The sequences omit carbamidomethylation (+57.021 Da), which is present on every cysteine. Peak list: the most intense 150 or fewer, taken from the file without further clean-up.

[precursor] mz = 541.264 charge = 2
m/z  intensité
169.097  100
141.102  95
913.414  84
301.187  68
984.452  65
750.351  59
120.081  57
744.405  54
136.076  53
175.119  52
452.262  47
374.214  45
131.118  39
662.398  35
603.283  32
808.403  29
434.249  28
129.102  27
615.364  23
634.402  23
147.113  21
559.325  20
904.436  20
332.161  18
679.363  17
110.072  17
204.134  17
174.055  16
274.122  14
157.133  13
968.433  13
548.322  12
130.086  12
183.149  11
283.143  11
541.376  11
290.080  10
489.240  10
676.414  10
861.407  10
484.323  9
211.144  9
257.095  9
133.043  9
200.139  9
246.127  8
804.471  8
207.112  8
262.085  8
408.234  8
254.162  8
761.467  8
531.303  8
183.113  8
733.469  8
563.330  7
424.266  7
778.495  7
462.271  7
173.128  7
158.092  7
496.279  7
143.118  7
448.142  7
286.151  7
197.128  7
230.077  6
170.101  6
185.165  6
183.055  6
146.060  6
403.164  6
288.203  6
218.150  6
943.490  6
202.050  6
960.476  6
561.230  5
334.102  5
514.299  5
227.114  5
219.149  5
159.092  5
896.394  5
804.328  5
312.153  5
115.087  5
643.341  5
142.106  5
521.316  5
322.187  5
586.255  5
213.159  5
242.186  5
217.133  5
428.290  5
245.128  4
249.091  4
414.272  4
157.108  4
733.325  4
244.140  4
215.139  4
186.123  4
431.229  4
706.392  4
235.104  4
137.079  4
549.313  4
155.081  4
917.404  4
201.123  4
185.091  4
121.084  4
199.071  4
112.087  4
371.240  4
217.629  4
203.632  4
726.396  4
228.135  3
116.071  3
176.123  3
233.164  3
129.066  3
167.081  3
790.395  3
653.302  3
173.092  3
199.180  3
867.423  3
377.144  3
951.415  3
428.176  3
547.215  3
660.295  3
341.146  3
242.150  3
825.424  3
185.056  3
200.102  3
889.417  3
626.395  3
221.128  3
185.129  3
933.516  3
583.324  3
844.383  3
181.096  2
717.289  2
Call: LCEMLM(+15.99)IR
Probability: 0.90
Other contenders: n/a
Mods: oxidation on M6; Formula: C44H80N12O13S3; Monoisotopic mass: 1080.5130 Da; Backbone bonds with an ion: 6 of 7; Protein's organism: Spodoptera frugiperda
Assignments: 175.119 [y1], 288.203 [y2], 548.322 [y4], 679.363 [y5], 808.403 [y6], 968.433 [y7], 274.122 [b2], 403.164 [b3], 157.108 [y1-H2O], 158.092 [y1-NH3], 371.240 [y3-CH4SO], 484.323 [y4-CH4SO], 615.364 [y5-CH4SO], 744.405 [y6-CH4SO], 790.395 [y6-H2O], 904.436 [y7-CH4SO], 951.415 [y7-NH3], 246.127 [a2], 112.087 [imm(R-NH3)], 133.043 [imm(C(cam))], 176.123 [y1 13C]

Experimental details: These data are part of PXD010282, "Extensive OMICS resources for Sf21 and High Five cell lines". The study's record names Spodoptera frugiperda and Trichoplusia ni. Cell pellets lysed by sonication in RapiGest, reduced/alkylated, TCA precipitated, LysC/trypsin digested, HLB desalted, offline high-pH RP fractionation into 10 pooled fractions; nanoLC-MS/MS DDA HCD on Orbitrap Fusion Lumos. The sample: strain: Sf21; material: cells; extract: tryptic peptides, high pH reversed-phase prefractionated; method: MaxQuant Andromeda peak list, HCD FTMS. Proteins were proteolysed with trypsin. These are deconvoluted peaks, so an ion of higher charge, the precursor included, can appear at its 1+ m/z.